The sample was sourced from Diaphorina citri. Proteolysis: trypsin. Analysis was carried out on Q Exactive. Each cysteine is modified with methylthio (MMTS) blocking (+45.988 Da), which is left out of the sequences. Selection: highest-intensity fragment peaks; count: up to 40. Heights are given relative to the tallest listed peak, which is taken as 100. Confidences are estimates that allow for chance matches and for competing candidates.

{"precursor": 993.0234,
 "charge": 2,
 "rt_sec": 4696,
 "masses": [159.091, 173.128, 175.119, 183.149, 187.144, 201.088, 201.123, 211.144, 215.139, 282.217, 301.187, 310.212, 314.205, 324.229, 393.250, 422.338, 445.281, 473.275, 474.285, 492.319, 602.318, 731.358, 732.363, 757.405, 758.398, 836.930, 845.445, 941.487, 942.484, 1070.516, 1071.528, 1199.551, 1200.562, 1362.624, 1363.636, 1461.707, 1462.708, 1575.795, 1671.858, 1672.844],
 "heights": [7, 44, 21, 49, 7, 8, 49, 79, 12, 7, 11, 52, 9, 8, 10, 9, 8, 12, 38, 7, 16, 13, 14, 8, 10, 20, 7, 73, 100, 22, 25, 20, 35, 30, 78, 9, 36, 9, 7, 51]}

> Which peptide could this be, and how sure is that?
SIIPLVYEEPSPADWLR, 0.99

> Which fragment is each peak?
{"175.119": "y1", "474.285": "y3", "757.405": "y6", "941.487": "y8", "1070.516": "y9", "1199.551": "y10", "1362.624": "y11", "1461.707": "y12", "731.358": "y12++", "1671.858": "y14", "201.123": "b2", "314.205": "b3", "393.250": "b4-H2O", "173.128": "a2", "310.212": "PLV internal", "324.229": "IIP internal", "473.275": "PLVY internal", "602.318": "PLVYE internal", "159.091": "Imm-W", "1071.528": "y9 iso1"}

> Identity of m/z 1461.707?
The peak at m/z 1461.707 is assigned to y12, which represents the last 12 residues (VYEEPSPADWLR), charge 1+.

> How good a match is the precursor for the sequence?
With a calculated m/z of 993.0226, the error comes to +0.8 ppm.

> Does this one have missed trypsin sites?
Zero missed sites.